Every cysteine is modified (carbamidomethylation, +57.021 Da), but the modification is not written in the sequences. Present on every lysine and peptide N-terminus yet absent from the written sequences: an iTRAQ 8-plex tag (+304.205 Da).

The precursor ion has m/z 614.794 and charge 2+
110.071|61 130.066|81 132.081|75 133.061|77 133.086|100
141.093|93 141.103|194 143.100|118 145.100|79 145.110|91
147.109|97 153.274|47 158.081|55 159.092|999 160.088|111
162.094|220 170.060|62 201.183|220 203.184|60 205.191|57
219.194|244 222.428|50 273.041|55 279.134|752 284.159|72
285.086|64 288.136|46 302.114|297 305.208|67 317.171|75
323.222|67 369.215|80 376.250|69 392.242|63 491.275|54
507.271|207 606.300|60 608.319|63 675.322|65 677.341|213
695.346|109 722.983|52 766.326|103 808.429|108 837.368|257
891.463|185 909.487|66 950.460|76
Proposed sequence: ADDCALPY
Reliability: 0.98
Mods: only the fixed ones
Chemical formula: C46[13C]7H81N12[15N]O18S
Calculated mass: 1227.5748 Da
Matched intensity: 21%
Species: Homo sapiens
Specificity: one end was not made by the enzyme
Identified fragments:
y2	279.13
b1	376.25
b2	491.28
b3	606.30
b4	766.33
b5	837.37
b6	950.46

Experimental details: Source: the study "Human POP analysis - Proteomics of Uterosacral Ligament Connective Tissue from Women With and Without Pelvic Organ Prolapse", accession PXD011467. Sampled organism(s): Homo sapiens. Sample details: material: uterosacral ligament connective tissue. Cleavage enzyme: trypsin. What were the spectra measured on? Q Exactive.